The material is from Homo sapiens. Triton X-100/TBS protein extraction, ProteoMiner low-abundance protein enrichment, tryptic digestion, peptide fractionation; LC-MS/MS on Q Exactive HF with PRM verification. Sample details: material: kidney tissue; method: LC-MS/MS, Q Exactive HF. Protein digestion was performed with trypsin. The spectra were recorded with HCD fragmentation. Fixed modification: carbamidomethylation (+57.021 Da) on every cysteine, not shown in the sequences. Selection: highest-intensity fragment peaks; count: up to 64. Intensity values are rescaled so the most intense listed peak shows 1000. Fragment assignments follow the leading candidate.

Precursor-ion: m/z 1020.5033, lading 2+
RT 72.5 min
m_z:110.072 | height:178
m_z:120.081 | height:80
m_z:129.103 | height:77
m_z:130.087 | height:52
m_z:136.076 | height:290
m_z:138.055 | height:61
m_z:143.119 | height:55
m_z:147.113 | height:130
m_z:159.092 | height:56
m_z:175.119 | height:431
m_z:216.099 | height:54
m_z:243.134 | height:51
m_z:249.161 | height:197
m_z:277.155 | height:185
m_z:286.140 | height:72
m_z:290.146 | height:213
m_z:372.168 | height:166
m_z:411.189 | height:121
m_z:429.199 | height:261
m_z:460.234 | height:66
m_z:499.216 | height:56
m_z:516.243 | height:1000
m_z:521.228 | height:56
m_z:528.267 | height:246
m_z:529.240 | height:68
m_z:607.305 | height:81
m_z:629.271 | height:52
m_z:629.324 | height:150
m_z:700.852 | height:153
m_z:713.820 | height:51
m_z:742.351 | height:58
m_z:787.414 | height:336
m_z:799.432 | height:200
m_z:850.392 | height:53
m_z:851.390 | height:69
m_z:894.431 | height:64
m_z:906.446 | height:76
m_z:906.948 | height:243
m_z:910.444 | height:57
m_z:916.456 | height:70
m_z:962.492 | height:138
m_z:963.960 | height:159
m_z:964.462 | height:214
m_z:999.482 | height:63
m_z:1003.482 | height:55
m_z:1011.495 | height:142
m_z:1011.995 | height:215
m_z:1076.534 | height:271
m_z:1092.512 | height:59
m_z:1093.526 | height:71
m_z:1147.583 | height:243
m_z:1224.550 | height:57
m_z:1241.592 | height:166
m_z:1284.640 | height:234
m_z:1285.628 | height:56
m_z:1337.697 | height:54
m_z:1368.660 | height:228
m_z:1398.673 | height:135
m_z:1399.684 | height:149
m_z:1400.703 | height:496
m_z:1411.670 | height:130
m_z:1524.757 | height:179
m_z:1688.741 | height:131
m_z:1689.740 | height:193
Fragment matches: {"175.119": "y1", "290.146": "y2", "516.243": "y4", "629.324": "y5", "799.432": "y7", "962.492": "y8", "1076.534": "y9", "1147.583": "y10", "1284.640": "y11", "1398.673": "y12", "906.446": "y15^2+", "963.960": "y16^2+", "529.240": "b4", "964.462": "b8", "1411.670": "b12", "1524.757": "b13", "499.216": "y4-17", "1224.550": "b10-17", "1011.495": "precursor-18^2+", "1011.995": "precursor-17^2+", "110.072": "imm. H", "136.076": "imm. Y", "159.092": "imm. W", "1399.684": "y12 M+1"}
Sequence: IN[Deamidated]NWLNHANYGLIPEDR [very likely, 85%]; else INN[Deamidated]WLNHANYGLIPEDR [long shot, 10%]
Positional isomers that this scan does not fully resolve.
Modifications: deamidation on N2
Share of listed intensity explained: 51%
From protein: Flavin-containing monooxygenase 1 (FMO1, Q01740)
Protein positions: 260-276
Precursor neutral mass: 2038.992 Da